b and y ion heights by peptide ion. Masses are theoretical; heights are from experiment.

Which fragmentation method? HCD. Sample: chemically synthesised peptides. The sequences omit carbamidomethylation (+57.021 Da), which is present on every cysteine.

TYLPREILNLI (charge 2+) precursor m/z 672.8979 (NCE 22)
pic 132.102 intensité 11 [y_1]; pic 245.186 intensité 36 [y_2]; pic 265.118 intensité 71 [b_2]; pic 359.229 intensité 10 [y_3]; pic 378.202 intensité 35 [b_3];
pic 484.300 intensité 8 [y_8 2+]; pic 493.787 intensité 9 [b_8 2+]; pic 540.842 intensité 14 [y_9 2+]; pic 550.809 intensité 100 [b_9 2+]; pic 607.351 intensité 72 [b_10 2+];
pic 870.541 intensité 10 [y_7]; pic 873.483 intensité 17 [b_7]; pic 967.594 intensité 73 [y_8]; pic 986.567 intensité 36 [b_8]; pic 1080.678 intensité 31 [y_9];
pic 1100.610 intensité 100 [b_9]; pic 1213.694 intensité 17 [b_10]

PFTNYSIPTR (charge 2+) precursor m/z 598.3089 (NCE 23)
pic 245.128 intensité 48 [b_2]; pic 346.176 intensité 20 [b_3]; pic 373.219 intensité 56 [y_3]; pic 460.219 intensité 10 [b_4]; pic 486.303 intensité 6 [y_4];
pic 573.336 intensité 37 [y_5]; pic 623.282 intensité 17 [b_5]; pic 710.314 intensité 5 [b_6]; pic 736.399 intensité 22 [y_6]; pic 823.398 intensité 5 [b_7];
pic 850.442 intensité 22 [y_7]; pic 951.489 intensité 100 [y_8]; pic 1098.558 intensité 21 [y_9]

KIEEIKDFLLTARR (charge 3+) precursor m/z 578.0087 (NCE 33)
pic 175.119 intensité 31 [y_1]; pic 242.186 intensité 7 [b_2]; pic 252.156 intensité 1 [y_4 2+]; pic 308.698 intensité 2 [y_5 2+]; pic 331.220 intensité 1 [y_2];
pic 365.240 intensité 1 [y_6 2+]; pic 371.229 intensité 3 [b_3]; pic 402.257 intensité 2 [y_3]; pic 428.742 intensité 1 [b_7 2+]; pic 438.774 intensité 32 [y_7 2+];
pic 496.288 intensité 6 [y_8 2+]; pic 500.271 intensité 3 [b_4]; pic 503.305 intensité 6 [y_4]; pic 560.335 intensité 15 [y_9 2+]; pic 613.356 intensité 3 [b_5];
pic 616.389 intensité 4 [y_5]; pic 616.877 intensité 20 [y_10 2+]; pic 681.399 intensité 27 [y_11 2+]; pic 745.920 intensité 100 [y_12 2+]; pic 779.454 intensité 2 [b_13 2+];
pic 802.462 intensité 61 [y_13 2+]; pic 856.477 intensité 2 [b_7]; pic 876.541 intensité 5 [y_7]; pic 991.568 intensité 2 [y_8]; pic 1119.663 intensité 1 [y_9]

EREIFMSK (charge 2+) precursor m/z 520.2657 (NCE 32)
pic 147.113 intensité 80 [y_1]; pic 234.145 intensité 100 [y_2]; pic 286.151 intensité 6 [b_2]; pic 338.177 intensité 2 [b_5 2+]; pic 365.185 intensité 22 [y_3];
pic 415.194 intensité 13 [b_3]; pic 455.744 intensité 32 [y_7 2+]; pic 512.254 intensité 19 [y_4]; pic 528.278 intensité 37 [b_4]; pic 625.338 intensité 5 [y_5];
pic 675.346 intensité 96 [b_5]; pic 754.380 intensité 6 [y_6]; pic 806.387 intensité 95 [b_6]; pic 893.419 intensité 44 [b_7]